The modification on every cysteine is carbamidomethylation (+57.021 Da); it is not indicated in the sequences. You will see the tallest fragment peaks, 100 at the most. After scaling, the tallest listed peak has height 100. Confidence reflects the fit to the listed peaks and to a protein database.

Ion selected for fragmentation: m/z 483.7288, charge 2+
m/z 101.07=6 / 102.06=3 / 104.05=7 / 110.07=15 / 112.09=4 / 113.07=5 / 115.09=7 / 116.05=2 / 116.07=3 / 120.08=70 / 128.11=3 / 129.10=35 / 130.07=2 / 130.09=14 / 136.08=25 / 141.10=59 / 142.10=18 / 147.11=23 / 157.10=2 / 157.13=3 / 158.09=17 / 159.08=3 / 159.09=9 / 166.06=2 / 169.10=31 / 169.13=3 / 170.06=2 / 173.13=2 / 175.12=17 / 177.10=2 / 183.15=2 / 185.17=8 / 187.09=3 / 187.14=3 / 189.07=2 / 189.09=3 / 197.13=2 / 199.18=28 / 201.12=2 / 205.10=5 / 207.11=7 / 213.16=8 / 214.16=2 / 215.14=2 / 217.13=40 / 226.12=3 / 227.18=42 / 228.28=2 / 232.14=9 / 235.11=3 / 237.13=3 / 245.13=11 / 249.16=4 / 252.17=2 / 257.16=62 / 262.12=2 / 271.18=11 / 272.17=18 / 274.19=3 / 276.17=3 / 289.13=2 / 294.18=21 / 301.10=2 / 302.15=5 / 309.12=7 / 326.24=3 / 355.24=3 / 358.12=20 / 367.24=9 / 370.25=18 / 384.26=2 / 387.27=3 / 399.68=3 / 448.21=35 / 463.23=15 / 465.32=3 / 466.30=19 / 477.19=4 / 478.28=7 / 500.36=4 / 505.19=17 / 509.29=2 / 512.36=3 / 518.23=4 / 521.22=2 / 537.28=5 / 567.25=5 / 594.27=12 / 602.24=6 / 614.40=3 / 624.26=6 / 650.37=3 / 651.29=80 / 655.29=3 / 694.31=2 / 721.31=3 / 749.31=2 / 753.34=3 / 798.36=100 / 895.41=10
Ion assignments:
mz,ion
147.11,y1
294.18,y2
594.27,y4
651.29,y5
798.36,y6
399.68,y6++
895.41,y7
448.21,y7++
169.10,b2
129.10,y1-H2O
130.09,y1-NH3
276.17,y2-H2O
141.10,a2
177.10,internal FG-CO
205.10,internal FG
217.13,internal PF-CO
245.13,internal PF
301.10,internal M(diox)H
302.15,internal PFG
358.12,internal GM(diox)H
505.19,internal FGM(diox)H
602.24,internal PFGM(diox)H
749.31,internal PFGM(diox)HF
104.05,imm(M)
110.07,imm(H)
120.08,imm(F)
Best hit: APFGM(diox)HFK
Est. probability: 0.25
Alternative assignments: -

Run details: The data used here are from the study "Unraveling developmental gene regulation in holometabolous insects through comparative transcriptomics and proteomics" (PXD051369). This one is from Bombyx mori. Sample details: material: whole animal; time: egg, freshly laid (white); stage: egg. Digestion enzyme: trypsin. MS instrument: Orbitrap Exploris 480 | fragmentation: HCD.